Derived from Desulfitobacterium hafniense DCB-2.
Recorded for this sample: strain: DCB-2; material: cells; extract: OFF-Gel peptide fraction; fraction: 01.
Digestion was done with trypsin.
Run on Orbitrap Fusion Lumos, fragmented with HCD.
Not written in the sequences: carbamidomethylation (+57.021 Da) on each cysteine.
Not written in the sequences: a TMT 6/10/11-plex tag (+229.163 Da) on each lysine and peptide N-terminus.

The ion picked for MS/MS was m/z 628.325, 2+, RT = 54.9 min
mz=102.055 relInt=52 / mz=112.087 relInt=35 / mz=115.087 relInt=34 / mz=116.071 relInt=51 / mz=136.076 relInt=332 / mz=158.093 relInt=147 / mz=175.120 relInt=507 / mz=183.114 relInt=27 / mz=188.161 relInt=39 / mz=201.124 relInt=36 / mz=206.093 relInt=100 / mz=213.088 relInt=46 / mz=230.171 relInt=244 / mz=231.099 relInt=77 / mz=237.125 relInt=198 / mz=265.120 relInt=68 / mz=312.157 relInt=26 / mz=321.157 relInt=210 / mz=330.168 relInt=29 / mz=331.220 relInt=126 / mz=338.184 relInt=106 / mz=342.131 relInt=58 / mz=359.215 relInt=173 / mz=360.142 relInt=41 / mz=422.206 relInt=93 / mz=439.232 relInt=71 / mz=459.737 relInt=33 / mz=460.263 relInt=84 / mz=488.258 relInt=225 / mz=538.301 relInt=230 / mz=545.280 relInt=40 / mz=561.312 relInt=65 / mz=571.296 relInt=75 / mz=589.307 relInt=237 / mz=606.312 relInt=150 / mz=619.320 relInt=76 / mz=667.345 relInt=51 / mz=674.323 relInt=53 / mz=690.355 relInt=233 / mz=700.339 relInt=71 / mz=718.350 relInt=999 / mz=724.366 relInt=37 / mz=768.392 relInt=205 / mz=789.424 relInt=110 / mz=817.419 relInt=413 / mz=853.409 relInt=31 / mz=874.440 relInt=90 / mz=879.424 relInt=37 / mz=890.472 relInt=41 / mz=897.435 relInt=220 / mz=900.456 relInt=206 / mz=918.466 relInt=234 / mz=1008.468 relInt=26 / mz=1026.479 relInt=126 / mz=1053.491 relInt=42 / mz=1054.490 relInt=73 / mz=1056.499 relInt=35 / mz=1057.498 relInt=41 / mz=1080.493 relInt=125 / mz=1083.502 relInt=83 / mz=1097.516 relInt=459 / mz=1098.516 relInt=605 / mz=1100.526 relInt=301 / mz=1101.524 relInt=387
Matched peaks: imm. E 102.055; imm. R-NH3 112.087; imm. Y 136.076; y1-NH3 158.093; y1 175.120; internal VT-H2O 183.114; internal VT 201.124; internal ET-H2O 213.088; intact tag 230.171; internal ET 231.099; internal TY-CO 237.125; internal TY 265.120; internal TEV-H2O 312.157; y2-NH3 321.157; internal TEV 330.168; a1 331.220; y2 338.184; internal ETE-H2O 342.131; b1 359.215; internal ETE 360.142; y3-NH3 422.206; y3 439.232; a2 460.263; b2 488.258; y4 538.301; a3 561.312; b3-H2O 571.296; b3 589.307; p-H2O^2+ 619.320; y5 667.345; a4 690.355; b4-H2O 700.339; b4 718.350; y6 768.392; a5 789.424; b5 817.419; y7-H2O 879.424; a6 890.472; y7 897.435; b6-H2O 900.456; b6 918.466
Interpretation: EETEVTYR [0.99]
Modified residues: only the fixed ones
Theoretical neutral mass: 1254.6295 Da
Matched intensity: 69%
Cleavages seen: 7 of 7
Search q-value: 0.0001
Source protein: Ribonuclease 3 (rnc, B8FRR9)
Protein's organism: Desulfitobacterium hafniense
Residues whose order the peaks leave open: none